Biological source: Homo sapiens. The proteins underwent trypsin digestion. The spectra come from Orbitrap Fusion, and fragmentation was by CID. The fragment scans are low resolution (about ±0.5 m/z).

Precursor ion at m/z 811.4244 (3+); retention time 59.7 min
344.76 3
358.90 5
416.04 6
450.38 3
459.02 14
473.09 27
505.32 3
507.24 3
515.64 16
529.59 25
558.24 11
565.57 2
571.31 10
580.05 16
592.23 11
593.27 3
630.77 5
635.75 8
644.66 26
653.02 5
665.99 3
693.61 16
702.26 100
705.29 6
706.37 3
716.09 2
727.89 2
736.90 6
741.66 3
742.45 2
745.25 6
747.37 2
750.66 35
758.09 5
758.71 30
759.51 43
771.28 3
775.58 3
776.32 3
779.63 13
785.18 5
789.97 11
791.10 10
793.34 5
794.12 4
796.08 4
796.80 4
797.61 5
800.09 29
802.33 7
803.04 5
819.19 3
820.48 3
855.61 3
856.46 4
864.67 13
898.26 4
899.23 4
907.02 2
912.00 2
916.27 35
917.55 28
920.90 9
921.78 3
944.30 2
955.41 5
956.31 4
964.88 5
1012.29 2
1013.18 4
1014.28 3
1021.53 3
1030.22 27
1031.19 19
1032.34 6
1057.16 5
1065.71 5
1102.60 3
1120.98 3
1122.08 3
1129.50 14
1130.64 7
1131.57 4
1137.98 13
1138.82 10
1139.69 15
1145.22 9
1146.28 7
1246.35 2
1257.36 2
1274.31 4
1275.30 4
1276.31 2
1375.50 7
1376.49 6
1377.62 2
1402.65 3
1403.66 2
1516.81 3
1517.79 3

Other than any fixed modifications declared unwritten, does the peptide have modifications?
Yes, the peptide carries a TMT 6/10/11-plex tag on the N-terminus and a TMT 6/10/11-plex tag on K1.

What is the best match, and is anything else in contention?
(+229.16)-K(+229.16)ENNLTEDNPNLSMAQR
Posterior probability: 0.99

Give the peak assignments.
y8++ = 459.02, b4++ = 473.09, y9++ = 515.64, b5++ = 529.59, b6++ = 580.05, y5+ = 592.23, y5+ 13C = 593.27, b7++ = 644.66, b8++ = 702.26, y6+ = 705.29, y6+ 13C = 706.37, b9++ = 758.71, y7+ = 819.19, b11++ = 864.67, y8+ = 916.27, b12++ = 920.90, b4+ = 944.30, y9+ or b14++ = 1030.22, b16++ = 1129.50, y10+ = 1145.22, y10+ 13C = 1146.28, y11+ = 1274.31, y12+ = 1375.50, y12+ 13C = 1376.49, b8+ = 1402.65, b8+ 13C = 1403.66

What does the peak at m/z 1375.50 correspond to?
Ion y12+ is the peak at m/z 1375.50: the last 12 residues (TEDNPNLSMAQR), charge 1+.

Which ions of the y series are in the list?
y5, y6, y7, y8, y9, y10, y11 and y12.